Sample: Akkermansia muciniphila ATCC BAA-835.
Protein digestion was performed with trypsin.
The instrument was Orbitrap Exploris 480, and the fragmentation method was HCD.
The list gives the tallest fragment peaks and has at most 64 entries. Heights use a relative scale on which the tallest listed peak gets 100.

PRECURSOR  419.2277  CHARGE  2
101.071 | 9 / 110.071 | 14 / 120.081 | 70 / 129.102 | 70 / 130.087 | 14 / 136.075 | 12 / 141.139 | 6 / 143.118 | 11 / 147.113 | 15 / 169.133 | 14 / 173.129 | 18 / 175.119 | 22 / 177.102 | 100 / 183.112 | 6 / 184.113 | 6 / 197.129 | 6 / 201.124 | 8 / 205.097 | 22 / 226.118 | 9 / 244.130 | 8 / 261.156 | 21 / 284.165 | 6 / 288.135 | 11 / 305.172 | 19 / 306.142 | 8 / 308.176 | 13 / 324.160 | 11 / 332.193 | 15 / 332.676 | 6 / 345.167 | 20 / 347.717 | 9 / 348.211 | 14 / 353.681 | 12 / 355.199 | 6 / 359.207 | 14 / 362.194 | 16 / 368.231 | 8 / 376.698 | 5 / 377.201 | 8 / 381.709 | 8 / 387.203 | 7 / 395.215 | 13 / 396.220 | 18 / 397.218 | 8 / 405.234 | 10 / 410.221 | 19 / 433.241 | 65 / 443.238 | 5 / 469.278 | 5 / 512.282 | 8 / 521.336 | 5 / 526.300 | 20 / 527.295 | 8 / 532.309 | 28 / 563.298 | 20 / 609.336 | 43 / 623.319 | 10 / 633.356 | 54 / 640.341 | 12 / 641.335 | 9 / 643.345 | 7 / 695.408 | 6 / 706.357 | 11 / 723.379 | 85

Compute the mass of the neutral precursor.
Result 836.441 Da; calc: (m/z − 1.00728) × 2.

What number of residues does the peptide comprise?
A total of 8 residues.

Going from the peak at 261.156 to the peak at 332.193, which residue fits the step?
A residue mass of 71.037, that of alanine (A), matches the observed gap of 71.037.

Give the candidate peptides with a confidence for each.
GFTVTANK [0.99]

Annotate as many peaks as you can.
a2 (177.102), y1-H2O (129.102), imm. F (120.081), y4 (433.241), y6 (633.356), y5 (532.309), b2 (205.097), y2 (261.156), prec-H2O++ (410.221), internal TV-CO (173.129), y3 (332.193), y1 (147.113), y1-NH3 (130.087), y6-H2O++ (308.176), b3-H2O (288.135), b3 (306.142), internal TV (201.124), y2-NH3 (244.130), y7-H2O++ (381.709), b4-H2O (387.203), internal TV-H2O (183.112)

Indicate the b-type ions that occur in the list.
b2 and b3.